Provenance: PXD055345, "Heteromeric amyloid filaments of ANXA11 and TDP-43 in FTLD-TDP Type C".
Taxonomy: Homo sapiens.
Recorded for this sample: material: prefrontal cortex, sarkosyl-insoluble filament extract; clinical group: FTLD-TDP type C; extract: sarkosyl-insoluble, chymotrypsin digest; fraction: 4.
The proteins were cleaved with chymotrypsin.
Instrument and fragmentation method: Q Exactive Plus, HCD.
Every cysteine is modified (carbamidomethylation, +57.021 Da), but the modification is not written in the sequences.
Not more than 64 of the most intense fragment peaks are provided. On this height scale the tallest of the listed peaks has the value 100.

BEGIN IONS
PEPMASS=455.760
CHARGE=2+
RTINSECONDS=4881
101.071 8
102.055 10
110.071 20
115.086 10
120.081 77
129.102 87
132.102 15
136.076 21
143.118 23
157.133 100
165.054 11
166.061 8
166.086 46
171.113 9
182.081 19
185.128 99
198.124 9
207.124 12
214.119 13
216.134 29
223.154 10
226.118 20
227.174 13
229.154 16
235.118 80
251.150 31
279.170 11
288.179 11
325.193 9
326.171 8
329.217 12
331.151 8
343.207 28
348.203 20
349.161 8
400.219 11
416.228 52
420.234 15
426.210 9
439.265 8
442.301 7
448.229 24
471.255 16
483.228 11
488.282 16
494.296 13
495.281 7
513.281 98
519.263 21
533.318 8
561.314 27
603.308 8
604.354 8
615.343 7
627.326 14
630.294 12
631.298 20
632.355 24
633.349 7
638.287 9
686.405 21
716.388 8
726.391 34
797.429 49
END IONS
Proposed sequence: IAVNPHLF - very strong
Monoisotopic mass: 909.5072 Da
Intensity explained: 59%
Bond coverage: 7 of 7
Protein: Vacuolar protein sorting-associated protein 45 (VPS45, Q9NRW7)
Residues: 130-137
Protein's organism: Homo sapiens
Neutral mass: 909.505 Da
Residues the ladder does not order: none
Explained peaks: 110.071 is imm. H, 120.081 is imm. F, 143.118 is AV-CO internal, 157.133 is a2, 166.086 is y1, 171.113 is AV internal, 185.128 is b2, 207.124 is PH-CO internal, 214.119 is VN internal, 223.154 is HL-CO internal, 235.118 is PH internal, 251.150 is HL internal, 279.170 is y2, 348.203 is PHL internal, 349.161 is NPH internal, 416.228 is y3, 448.229 is VNPH internal, 513.281 is y4, 604.354 is a6, 627.326 is y5, 632.355 is b6, 726.391 is y6, 797.429 is y7